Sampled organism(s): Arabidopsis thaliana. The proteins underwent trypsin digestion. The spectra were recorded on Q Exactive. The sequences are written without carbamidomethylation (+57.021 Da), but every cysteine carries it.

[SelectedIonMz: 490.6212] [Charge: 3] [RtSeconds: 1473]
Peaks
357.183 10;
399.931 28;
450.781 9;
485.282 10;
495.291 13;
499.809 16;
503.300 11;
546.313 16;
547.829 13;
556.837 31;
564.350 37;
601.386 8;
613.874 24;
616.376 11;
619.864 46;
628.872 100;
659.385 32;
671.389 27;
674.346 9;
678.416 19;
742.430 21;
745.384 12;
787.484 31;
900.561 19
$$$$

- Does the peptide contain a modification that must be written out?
  No.

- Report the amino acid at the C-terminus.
  Lysine (K)

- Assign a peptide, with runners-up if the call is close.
  GGVENLLKLENRK
How sure: 99%

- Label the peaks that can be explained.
  450.781 y7 2+ | 564.350 y9 2+ | 619.864 y10-H2O 2+ | 628.872 y10 2+ | 659.385 y5 | 678.416 y11 2+ | 787.484 y6 | 900.561 y7

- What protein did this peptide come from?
  5'-adenylylsulfate reductase 2, chloroplastic (APR2, P92981), residues 350 to 362 (other genes whose proteins hold it: 5).

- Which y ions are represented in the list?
  y5, y6, y7, y9, y10 and y11.